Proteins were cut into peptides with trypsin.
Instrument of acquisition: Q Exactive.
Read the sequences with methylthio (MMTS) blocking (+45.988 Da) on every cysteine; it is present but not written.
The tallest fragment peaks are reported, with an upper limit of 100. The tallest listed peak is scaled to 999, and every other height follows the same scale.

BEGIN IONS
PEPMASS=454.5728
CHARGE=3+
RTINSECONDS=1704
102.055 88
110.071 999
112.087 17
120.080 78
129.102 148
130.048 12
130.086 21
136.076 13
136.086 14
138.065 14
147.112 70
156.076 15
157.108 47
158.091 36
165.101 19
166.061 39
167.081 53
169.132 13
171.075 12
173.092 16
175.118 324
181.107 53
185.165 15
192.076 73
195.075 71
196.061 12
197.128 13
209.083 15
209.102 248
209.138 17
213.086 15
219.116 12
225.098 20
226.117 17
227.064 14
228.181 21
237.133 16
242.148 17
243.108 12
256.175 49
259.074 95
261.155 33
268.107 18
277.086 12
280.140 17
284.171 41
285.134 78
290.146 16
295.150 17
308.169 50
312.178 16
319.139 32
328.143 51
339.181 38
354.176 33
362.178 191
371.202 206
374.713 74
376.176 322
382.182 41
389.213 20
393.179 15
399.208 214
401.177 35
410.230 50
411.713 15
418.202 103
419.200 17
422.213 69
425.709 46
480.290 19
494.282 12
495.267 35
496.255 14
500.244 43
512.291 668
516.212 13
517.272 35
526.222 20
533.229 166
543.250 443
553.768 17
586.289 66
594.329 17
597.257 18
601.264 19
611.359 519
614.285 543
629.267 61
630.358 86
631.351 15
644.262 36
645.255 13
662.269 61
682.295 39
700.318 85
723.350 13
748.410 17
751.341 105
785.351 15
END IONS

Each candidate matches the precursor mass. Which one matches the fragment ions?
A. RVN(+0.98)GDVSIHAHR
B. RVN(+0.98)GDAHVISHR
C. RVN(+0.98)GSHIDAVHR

(B)
Matching the b and y ions to the spectrum gives 8 for A, 17 for B and 6 for C.

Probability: 0.99
Peaks accounted for: 110.071: imm. H | 112.087: imm. R-NH3 | 120.080: b2-NH3(2+) | 157.108: y1-H2O | 158.091: y1-NH3 | 175.118: y1 | 181.107: int AH-CO | 209.102: int AH | 209.138: int HV-CO | 225.098: int SH | 228.181: a2 | 237.133: int HV | 256.175: b2 | 295.150: y2-NH3 | 308.169: int AHV | 312.178: y2 | 354.176: b3-NH3 | 371.202: b3 | 374.713: y6(2+) | 376.176: b7(2+) | 382.182: y3-NH3 | 399.208: y3 | 410.230: y7(2+) | 425.709: b8(2+) | 494.282: y4-H2O | 495.267: y4-NH3 | 496.255: y9(2+) | 512.291: y4 | 526.222: b5-NH3 | 543.250: b5 | 553.768: y10(2+) | 586.289: a6 | 594.329: y5-NH3 | 597.257: b6-NH3 | 611.359: y5 | 614.285: b6 | 723.350: a7 | 748.410: y6 | 751.341: b7